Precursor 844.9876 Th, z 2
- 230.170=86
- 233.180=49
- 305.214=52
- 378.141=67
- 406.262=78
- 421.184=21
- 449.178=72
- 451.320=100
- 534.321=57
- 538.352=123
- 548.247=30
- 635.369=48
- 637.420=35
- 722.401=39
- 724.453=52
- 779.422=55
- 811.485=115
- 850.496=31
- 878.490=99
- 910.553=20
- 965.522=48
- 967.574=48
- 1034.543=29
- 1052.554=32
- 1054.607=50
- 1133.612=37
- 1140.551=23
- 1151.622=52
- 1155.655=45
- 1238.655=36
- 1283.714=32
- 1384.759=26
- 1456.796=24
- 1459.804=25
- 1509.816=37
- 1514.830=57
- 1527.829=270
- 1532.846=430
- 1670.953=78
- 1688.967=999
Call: [+304.2071]-TQTSGVSSVSK[+304.2071]
Probability: 0.99
Mass error: +0.3 ppm
Bonds covered: 10 of 10
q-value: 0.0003
Species: Python bivittatus
Observed mass: 1687.961 Da
Residues the ladder does not order: none
Assigned peaks: 451.32 [y1]; 538.35 [y2]; 637.42 [y3]; 724.45 [y4]; 811.49 [y5]; 910.55 [y6]; 967.57 [y7]; 1054.61 [y8]; 1155.66 [y9]; 1283.71 [y10]; 406.26 [b1]; 534.32 [b2]; 635.37 [b3]; 722.40 [b4]; 779.42 [b5]; 878.49 [b6]; 965.52 [b7]; 1052.55 [b8]; 1151.62 [b9]; 1238.66 [b10]; 1034.54 [b8-H2O]; 1133.61 [b9-H2O]; 850.50 [a6]; 1688.97 [precursor]; 305.21 [whole tag]

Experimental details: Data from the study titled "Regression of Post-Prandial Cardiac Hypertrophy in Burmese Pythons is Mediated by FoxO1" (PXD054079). The specimen is from Python bivittatus. Sample details: material: heart ventricle tissue; mixed: pooled feeding timepoints (TMT multiplex). Digest: trypsin. These spectra were measured on Q Exactive HF-X. Note that fragments of known charge are reported as if singly charged.